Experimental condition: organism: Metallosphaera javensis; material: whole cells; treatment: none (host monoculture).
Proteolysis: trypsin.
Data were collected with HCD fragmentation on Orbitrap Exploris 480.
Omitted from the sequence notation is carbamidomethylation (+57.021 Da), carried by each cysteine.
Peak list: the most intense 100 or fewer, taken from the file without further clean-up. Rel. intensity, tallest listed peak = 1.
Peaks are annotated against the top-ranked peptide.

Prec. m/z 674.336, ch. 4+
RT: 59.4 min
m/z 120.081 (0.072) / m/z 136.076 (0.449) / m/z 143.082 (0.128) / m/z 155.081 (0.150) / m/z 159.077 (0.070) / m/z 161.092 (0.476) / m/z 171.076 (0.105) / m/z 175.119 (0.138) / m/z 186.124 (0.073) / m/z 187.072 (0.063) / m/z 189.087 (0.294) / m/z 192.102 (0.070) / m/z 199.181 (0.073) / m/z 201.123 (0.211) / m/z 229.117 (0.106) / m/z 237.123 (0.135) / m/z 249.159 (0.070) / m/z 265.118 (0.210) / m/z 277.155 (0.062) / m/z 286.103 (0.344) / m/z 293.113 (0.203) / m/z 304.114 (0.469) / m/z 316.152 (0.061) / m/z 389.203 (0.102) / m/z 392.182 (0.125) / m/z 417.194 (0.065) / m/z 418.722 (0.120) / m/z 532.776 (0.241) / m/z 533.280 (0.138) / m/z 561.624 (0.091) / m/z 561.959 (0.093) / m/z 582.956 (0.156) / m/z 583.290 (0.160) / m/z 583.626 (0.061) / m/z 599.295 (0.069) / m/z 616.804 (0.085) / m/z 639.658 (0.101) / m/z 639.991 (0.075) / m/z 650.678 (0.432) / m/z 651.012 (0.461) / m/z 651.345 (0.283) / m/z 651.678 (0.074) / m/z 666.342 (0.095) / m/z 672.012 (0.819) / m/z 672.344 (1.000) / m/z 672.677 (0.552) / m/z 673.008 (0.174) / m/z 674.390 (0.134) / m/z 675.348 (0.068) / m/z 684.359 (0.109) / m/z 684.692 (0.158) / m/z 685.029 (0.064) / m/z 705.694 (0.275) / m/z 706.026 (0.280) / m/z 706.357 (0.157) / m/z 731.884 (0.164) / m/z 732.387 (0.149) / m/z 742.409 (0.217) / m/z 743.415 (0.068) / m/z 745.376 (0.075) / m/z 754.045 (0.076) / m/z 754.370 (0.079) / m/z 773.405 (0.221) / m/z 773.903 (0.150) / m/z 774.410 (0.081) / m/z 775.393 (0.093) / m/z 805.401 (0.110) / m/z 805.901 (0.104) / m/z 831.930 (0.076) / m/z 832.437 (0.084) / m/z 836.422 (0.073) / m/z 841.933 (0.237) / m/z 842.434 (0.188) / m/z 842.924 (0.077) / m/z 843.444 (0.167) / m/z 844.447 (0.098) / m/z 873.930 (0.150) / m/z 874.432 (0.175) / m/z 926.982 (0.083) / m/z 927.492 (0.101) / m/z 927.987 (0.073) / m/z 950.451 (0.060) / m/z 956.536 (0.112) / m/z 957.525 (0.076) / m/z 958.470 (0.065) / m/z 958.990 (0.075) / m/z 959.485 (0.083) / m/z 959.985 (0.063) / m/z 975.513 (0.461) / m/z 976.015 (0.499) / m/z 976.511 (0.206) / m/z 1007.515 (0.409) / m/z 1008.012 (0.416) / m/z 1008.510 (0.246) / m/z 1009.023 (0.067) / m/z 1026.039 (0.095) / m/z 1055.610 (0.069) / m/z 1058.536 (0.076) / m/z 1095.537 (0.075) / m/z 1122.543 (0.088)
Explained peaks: imm(F) at 120.081; imm(Y) at 136.076; PG internal at 155.081; T[Formyl]G-CO internal at 159.077; a2 at 161.092; b2-H2O at 171.076; y1 at 175.119; T[Formyl]G internal at 187.072; b2 at 189.087; DL-CO internal at 201.123; DL internal at 229.117; YT-CO internal at 237.123; LY-CO internal at 249.159; YT internal at 265.118; LY internal at 277.155; b3-H2O at 286.103; b3 at 304.114; SDL internal at 316.152; a4 at 389.203; DLY internal at 392.182; b4 at 417.194; y7²⁺ at 418.722; y9²⁺ at 532.776; y9²⁺ 13C at 533.280; y15³⁺ at 582.956; y15³⁺ 13C at 583.290; y15³⁺ 13C2 at 583.626; y17³⁺ at 639.658; y17³⁺ 13C at 639.991; y18³⁺ at 672.012; y18³⁺ 13C at 672.344; y18³⁺ 13C2 at 672.677; y18³⁺ 13C3 at 673.008; y19³⁺ at 705.694; y19³⁺ 13C at 706.026; y19³⁺ 13C2 at 706.357; y13²⁺ at 731.884; y13²⁺ 13C at 732.387; y14-CH4SO²⁺ at 773.405; y14-CH4SO²⁺ 13C at 773.903; y14-CH4SO²⁺ 13C2 at 774.410; y14²⁺ at 805.401; y14²⁺ 13C at 805.901; y7 at 836.422; y15-CH4SO²⁺ at 841.933; y15-CH4SO²⁺ 13C at 842.434; y15²⁺ at 873.930; y15²⁺ 13C at 874.432; y17-CH4SO²⁺ at 926.982; y17-CH4SO²⁺ 13C at 927.492; y17-CH4SO²⁺ 13C2 at 927.987; y17-NH3²⁺ at 950.451; y17²⁺ at 958.990; y17²⁺ 13C at 959.485; y17²⁺ 13C2 at 959.985; y18-CH4SO²⁺ at 975.513; y18-CH4SO²⁺ 13C at 976.015; y18-CH4SO²⁺ 13C2 at 976.511; y18²⁺ at 1007.515; y18²⁺ 13C at 1008.012; y18²⁺ 13C2 at 1008.510; b19²⁺ at 1058.536
Candidate sequences:
1) TSDLYTPGIHM[Oxidation]AVLDLDKET[Formyl]GFAR	moderate, 80%
Neutral mass: 2693.315 Da